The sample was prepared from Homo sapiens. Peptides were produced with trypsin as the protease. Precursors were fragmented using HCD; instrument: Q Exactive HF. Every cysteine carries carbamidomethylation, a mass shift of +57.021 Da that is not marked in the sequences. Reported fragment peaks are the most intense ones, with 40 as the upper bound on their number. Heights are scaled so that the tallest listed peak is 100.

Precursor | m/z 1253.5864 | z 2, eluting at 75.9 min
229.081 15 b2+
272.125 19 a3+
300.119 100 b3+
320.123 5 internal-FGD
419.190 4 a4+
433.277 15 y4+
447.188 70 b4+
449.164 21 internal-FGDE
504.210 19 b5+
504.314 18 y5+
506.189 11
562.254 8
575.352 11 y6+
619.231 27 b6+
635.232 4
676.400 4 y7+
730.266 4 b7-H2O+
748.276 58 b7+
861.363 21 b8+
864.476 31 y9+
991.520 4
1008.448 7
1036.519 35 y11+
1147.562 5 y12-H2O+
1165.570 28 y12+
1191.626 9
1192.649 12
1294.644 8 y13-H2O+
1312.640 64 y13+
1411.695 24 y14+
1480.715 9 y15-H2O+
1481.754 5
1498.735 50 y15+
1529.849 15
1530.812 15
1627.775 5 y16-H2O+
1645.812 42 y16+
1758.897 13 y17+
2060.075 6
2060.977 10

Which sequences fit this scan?
(ac)-ADAFGDELFSVFEGDSTTAAGTKK
Certainty: confident, 99%

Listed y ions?
y4, y5, y6, y7, y9, y11, y12, y13, y14, y15, y16 and y17.

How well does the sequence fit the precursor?
Calculation gives m/z 1253.5846, hence an error of +1.4 ppm.